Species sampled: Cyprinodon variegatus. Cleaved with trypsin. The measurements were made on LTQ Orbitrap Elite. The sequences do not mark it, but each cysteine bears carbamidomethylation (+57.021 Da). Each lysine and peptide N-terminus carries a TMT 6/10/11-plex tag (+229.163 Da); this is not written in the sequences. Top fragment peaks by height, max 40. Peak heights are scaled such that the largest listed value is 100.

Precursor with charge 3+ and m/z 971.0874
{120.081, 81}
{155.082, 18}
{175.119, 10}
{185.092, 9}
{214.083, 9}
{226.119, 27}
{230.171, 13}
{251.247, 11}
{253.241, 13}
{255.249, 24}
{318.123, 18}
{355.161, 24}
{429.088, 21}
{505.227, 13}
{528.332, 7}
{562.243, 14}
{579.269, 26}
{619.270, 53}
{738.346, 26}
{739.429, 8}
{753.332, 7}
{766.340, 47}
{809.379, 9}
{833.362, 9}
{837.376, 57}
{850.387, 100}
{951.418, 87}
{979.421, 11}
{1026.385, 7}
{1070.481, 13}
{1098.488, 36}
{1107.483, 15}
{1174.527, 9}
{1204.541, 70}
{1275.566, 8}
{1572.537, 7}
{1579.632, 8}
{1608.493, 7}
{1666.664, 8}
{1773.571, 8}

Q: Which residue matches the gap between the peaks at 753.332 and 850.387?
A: The observed gap, 97.055, agrees with the residue mass of proline (P), 97.053.

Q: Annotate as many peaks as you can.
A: 850.387 (y7), 951.418 (b6), 120.081 (imm. F), 1204.541 (y11), 837.376 (b5), 619.270 (b3), 766.340 (b4), 1098.488 (b7), 226.119 (int APG), 579.269 (y4), 738.346 (a4), 355.161 (int PGAE), 318.123 (y2-NH3), 155.082 (int PG), 1107.483 (y10), 562.243 (y4-NH3), 230.171 (whole tag), 505.227 (b2), 979.421 (y8), 175.119 (y1), 833.362 (y7-NH3), 185.092 (int PS), 809.379 (a5), 1275.566 (y12), 753.332 (y6)

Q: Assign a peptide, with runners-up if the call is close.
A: DCNFANFFSSGCAPGAEPSSPFCR
Posterior probability: 99%

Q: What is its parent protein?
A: Serotransferrin (A0A3Q2DRA0), residues 475 to 498.

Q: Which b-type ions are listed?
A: b2, b3, b4, b5, b6 and b7.